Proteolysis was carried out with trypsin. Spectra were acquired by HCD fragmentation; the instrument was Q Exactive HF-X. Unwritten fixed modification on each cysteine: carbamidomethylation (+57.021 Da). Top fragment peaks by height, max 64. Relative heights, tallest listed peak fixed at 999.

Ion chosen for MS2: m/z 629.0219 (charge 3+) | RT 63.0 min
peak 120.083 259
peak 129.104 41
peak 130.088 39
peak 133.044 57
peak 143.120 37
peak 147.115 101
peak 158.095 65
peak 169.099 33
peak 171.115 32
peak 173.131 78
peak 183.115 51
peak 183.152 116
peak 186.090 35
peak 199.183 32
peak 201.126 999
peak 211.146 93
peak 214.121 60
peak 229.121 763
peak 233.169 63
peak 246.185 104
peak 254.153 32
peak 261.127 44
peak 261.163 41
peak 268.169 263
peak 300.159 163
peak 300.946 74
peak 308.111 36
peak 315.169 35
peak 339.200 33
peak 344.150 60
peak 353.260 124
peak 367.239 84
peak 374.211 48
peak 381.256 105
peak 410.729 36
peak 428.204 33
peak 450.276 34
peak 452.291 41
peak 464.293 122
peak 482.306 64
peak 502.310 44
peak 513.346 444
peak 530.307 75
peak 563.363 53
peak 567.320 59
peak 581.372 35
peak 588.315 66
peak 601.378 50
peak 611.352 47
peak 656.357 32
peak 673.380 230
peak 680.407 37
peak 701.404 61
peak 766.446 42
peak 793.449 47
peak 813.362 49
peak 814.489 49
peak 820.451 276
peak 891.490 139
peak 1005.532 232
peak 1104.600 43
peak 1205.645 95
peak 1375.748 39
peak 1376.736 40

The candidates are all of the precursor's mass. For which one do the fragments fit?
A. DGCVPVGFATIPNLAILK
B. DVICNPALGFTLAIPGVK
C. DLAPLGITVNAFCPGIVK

Candidate C. Tally of matched b and y ions: 1 for A, 3 for B and 16 for C.

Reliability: 0.99
What each peak is:
immonium F	120.083
y1-H2O	129.104
y1-NH3	130.088
immonium C(cam)	133.044
int. LG-CO	143.120
y1	147.115
int. NA-CO	158.095
int. AP	169.099
int. LG	171.115
int. PL-CO	183.152
int. NA	186.090
a2	201.126
int. PL	211.146
int. VN	214.121
b2	229.121
y2	246.185
int. PLG	268.169
b3	300.159
int. FC	308.111
int. TVN	315.169
int. PGIV	367.239
int. PLGI	381.256
y7++	410.729
int. CPGI	428.204
int. PLGIT	482.306
y5	513.346
b6	567.320
int. PLGITV	581.372
y6-NH3	656.357
y6	673.380
b7	680.407
y15++	793.449
y7	820.451
y8	891.490
y9	1005.532
y10	1104.600
y11	1205.645
y13	1375.748